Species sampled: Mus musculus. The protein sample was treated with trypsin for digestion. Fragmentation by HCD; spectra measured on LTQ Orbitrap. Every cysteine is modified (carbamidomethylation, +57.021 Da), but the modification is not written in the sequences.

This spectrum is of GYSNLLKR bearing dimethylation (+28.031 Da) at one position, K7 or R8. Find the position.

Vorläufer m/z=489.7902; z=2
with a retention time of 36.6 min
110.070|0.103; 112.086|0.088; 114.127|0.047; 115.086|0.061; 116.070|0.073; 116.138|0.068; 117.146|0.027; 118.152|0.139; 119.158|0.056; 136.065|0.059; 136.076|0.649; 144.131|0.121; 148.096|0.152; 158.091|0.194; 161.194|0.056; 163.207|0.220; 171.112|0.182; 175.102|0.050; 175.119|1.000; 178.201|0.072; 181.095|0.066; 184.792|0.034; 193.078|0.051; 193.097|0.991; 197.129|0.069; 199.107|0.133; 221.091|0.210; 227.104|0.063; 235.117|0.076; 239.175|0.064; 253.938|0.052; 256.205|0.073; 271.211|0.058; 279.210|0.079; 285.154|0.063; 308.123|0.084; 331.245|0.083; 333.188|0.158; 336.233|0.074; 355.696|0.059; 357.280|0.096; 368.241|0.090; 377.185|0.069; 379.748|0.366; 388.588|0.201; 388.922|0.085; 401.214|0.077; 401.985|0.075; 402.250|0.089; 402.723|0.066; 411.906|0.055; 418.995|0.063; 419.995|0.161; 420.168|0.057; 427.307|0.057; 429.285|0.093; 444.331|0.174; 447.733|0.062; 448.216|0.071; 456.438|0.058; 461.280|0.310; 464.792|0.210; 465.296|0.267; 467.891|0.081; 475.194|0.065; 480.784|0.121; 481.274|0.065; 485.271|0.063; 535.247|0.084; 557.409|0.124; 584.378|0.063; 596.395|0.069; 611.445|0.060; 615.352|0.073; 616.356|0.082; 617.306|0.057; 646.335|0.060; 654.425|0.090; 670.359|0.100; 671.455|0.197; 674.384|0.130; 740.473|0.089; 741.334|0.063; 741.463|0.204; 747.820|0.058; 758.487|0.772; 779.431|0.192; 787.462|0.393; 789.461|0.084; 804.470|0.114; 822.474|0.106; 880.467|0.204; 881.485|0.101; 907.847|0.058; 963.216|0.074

The modified residue is K7: GYSNLLK[Dimethyl]R. The ions y1 at 175.119 and b7 at 804.470 fit K7 and not R8.

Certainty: 0.90
Ions assigned: 175.119 [y1], 193.097 [a2], 758.487 [y6], 136.076 [Y immonium], 379.748 [y6++], 461.280 [y7++], 221.091 [b2], 741.463 [y6-NH3], 671.455 [y5], 158.091 [y1-NH3], 444.331 [y3], 557.409 [y4], 480.784 [precursor-H2O++], 804.470 [b7], 654.425 [y5-NH3], 740.473 [y6-H2O], 112.086 [R-NH3 immonium], 308.123 [b3], 535.247 [b5], 331.245 [y2], 279.210 [y4++], 336.233 [y5++], 481.274 [precursor-NH3++], 427.307 [y3-NH3]